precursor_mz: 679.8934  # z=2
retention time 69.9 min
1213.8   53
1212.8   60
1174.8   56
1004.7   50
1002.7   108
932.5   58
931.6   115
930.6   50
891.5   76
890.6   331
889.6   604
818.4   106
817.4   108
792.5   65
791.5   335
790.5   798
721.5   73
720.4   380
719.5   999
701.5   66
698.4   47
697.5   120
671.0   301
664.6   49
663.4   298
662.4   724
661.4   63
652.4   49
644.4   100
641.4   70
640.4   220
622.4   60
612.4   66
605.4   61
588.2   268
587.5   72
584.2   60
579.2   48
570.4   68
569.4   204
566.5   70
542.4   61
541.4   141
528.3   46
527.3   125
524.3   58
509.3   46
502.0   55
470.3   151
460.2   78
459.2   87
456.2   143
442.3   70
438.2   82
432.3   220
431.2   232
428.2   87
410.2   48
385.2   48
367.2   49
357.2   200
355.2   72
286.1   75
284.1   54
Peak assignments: 284.1 is y(2), 355.2 is y(3), 662.4 is y(6), 719.5 is y(7), 790.5 is y(8), 889.6 is y(9), 1002.7 is y(10), 502.0 is y(10) 2+, 1174.8 is y(12), 588.2 is y(12) 2+, 357.2 is b(4), 470.3 is b(5), 569.4 is b(6), 640.4 is b(7), 697.5 is b(8), 891.5 is b(10), 1004.7 is b(11), 1212.8 is b(13), 701.5 is y(7)-H2O, 622.4 is b(7)-H2O, 442.3 is a(5), 541.4 is a(6), 612.4 is a(7), 644.4 is y(6)-H2O or y(13) 2+, 671.0 is p-H2O 2+, 570.4 is b(6) isotope, 641.4 is b(7) isotope, 663.4 is y(6) isotope, 698.4 is b(8) isotope, 720.4 is y(7) isotope, 791.5 is y(8) isotope, 890.6 is y(9) isotope, 1213.8 is b(13) isotope
Proposed sequence: AIGDIVAGPPLAHK
Estimated confidence: 0.99
PTMs: none
Formula: C62H103N17O17
Monoisotopic mass: 1357.7718 Da
Precursor mass error: +0.3 ppm
Bonds covered: 10 of 13
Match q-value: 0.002
Protein match: Dihydrolipoyl dehydrogenase (HNR31_000918, A0A7W0BXL3)
Residues: 311-324
Measured neutral mass: 1357.772 Da
Specificity: one end was not made by the enzyme
Order taken from the database: A1-I2, G3-D4

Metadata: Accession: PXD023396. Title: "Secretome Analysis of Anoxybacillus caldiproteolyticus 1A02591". The sample material stems from Thermaerobacillus caldiproteolyticus. Culture supernatant after 12 h at 55°C in casein medium; proteins precipitated with TCA/acetone, denatured in guanidine-HCl, reduced, alkylated, trypsin digested, ZipTip C18 desalted; LC-MS/MS on LTQ Orbitrap Elite. Sample details: strain: 1A02591; material: culture supernatant (secretome); medium: casein medium (0.3% casein, 0.2% yeast extract, artificial seawater, pH 7.5); time: 12 h growth at 55°C; extract: TCA/acetone precipitated proteins, trypsin digest; genome: JAEILW000000000. The protease used was trypsin. Recorded with CID fragmentation (instrument: LTQ Orbitrap Elite). Fragment m/z values are accurate only to about 0.5.